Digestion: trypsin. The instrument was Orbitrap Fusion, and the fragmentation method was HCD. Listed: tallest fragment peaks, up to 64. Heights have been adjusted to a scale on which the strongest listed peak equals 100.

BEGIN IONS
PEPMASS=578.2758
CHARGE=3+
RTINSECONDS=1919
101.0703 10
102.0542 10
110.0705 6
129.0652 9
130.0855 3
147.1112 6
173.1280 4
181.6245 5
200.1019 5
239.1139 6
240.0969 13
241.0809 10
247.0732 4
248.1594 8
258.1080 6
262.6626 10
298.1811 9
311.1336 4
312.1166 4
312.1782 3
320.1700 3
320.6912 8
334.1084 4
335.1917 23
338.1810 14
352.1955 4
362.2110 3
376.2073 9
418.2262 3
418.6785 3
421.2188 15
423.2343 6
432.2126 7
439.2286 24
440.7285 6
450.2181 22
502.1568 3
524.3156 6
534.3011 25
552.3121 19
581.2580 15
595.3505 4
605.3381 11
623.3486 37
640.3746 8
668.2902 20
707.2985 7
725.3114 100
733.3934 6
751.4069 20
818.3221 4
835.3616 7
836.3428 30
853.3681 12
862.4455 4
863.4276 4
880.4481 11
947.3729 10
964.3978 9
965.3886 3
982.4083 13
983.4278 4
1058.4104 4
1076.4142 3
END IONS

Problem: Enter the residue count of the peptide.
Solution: 16 amino acid residues.

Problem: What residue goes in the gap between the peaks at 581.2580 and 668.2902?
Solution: Here the gap is 87.0322, a match for serine (S) with its residue mass of 87.0320.

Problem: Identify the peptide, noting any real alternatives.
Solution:
1. SLHTIAQEQGSMDSTK [firm, 99%]

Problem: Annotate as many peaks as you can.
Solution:
101.07	imm. Q
102.05	imm. E
110.07	imm. H
130.09	y1-NH3
147.11	y1
173.13	a2
200.10	internal-AQ
239.11	internal-HT
240.10	internal-QE-H2O
247.07	internal-MD
248.16	y2
258.11	internal-QE
312.18	b6²⁺
320.17	b3-H2O
334.11	internal-SMD
335.19	y3
338.18	b3
352.20	internal-LHT
376.21	b7²⁺
418.68	y8-NH3²⁺
421.22	b4-H2O
423.23	internal-HTIA
439.23	b4
440.73	b8²⁺
450.22	y4
524.32	a5
534.30	b5-H2O
552.31	b5
581.26	y5
595.35	a6
605.34	b6-H2O
623.35	b6
668.29	y6
707.30	y7-H2O
725.31	y7
733.39	b7-H2O
751.41	b7
835.36	y8-H2O
836.34	y8-NH3
853.37	y8
862.45	b8-H2O
863.43	b8-NH3
880.45	b8
964.40	y9-H2O
965.39	y9-NH3
982.41	y9